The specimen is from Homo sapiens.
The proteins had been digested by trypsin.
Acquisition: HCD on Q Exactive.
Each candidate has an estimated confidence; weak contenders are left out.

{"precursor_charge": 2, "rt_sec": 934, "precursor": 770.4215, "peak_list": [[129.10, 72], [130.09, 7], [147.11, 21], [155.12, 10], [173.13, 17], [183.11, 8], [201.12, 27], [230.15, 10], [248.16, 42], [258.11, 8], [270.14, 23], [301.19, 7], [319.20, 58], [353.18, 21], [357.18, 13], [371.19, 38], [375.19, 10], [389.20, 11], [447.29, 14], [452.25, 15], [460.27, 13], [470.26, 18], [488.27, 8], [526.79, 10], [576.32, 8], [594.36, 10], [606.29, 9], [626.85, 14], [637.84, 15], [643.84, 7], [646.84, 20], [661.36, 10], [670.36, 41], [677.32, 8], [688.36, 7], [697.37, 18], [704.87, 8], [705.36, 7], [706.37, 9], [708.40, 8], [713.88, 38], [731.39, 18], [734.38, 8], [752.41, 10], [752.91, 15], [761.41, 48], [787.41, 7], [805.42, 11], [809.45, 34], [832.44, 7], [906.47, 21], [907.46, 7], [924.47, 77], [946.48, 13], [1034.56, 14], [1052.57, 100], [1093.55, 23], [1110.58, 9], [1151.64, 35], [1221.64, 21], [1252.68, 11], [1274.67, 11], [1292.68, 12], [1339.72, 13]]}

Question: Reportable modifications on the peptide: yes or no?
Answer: The answer is no.

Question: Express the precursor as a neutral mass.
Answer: 1538.828 Da = 2 × (m/z − 1.00728).

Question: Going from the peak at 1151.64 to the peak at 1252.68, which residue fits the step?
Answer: The observed gap, 101.04, agrees with the residue mass of threonine (T), 101.05.

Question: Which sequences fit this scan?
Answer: LSSTVKDTNFKATK
How sure: 99%

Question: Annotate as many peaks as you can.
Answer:
mz,ion
1052.57,y9
924.47,y8
129.10,y1-18
319.20,y3
761.41,parent-18^2
248.16,y2
670.36,y12^2
713.88,y13^2
371.19,b4-18
1151.64,y10
809.45,y7
201.12,b2
270.14,b3-18
1093.55,b10
906.47,y8-18
147.11,y1
1221.64,b11
646.84,b12^2
470.26,b5-18
731.39,b7
697.37,b13^2
173.13,a2
637.84,b12-18^2
626.85,y11^2
447.29,y4
1034.56,y9-18
1339.72,y12
946.48,b9
460.27,a5
1292.68,b12
1274.67,b12-18
389.20,b4
1252.68,y11
661.36,y12-18^2
526.79,y9^2
594.36,y5
230.15,y2-18
375.19,int(SSTV)
576.32,y10^2
488.27,b5
183.11,b2-18
708.40,y6
704.87,y13-18^2
301.19,y3-18
688.36,b13-18^2
832.44,b8
130.09,y1-17
705.36,y13-17^2
907.46,y8-17

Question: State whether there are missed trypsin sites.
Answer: 2 in total, after K6 and K11.

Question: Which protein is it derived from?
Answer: Titin (TTN, Q8WZ42), residues 14760 to 14773.